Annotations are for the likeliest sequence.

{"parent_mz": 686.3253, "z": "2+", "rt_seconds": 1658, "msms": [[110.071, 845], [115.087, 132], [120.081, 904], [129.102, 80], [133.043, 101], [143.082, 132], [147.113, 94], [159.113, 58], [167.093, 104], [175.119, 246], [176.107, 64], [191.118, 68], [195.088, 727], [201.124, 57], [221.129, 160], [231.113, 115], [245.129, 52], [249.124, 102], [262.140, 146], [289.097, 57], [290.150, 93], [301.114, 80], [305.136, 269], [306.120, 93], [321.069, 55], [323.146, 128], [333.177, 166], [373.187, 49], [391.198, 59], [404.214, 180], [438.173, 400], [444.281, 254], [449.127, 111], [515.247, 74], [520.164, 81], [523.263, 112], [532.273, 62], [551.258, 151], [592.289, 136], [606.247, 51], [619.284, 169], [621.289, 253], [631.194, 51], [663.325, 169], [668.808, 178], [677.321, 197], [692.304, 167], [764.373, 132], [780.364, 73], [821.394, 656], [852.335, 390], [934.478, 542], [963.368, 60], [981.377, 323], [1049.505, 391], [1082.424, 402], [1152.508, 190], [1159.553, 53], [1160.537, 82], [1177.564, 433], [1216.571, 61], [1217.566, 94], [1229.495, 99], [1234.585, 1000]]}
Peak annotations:
- 175.119: y_1 +R
- 592.289: y_5
- 663.325: y_6 +A
- 764.373: y_7 +T
- 821.394: y_8 +G
- 934.478: y_9 +L
- 1049.505: y_10 +D
- 1177.564: y_11 +Q
- 1234.585: y_12 +G
- 195.088: b_2 +HG
- 323.146: b_3 +Q
- 438.173: b_4 +D
- 551.258: b_5 +L
- 780.364: b_8 +GTA
- 1159.553: y_11-18
- 1160.537: y_11-17
- 1216.571: y_12-18
- 1217.566: y_12-17
- 305.136: b_3-18
- 306.120: b_3-17
- 692.304: b_7-17
- 167.093: a_2
- 523.263: a_5
- 677.321: p-18^2+
- 301.114: int(GQD)
- 110.071: imm H
- 133.043: imm C(cam)
Sequences that fit:
- HGQDLGTAGSC[Carbamidomethyl]LR 99%
Monoisotopic mass: 1370.6361 Da
Order taken from the database: G9-L12

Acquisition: Species of origin: Homo sapiens. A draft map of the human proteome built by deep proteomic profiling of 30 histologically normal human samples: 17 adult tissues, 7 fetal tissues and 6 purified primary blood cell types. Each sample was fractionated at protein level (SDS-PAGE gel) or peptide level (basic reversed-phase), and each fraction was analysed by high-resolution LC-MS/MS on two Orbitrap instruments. Recorded for this sample: clinical group: histologically normal; time: adult; material: pancreas; extract: basic reversed-phase peptide fractionation; method: basic reversed-phase fractionation, LTQ Orbitrap Elite; fraction: 02. The experiment used HCD for fragmentation.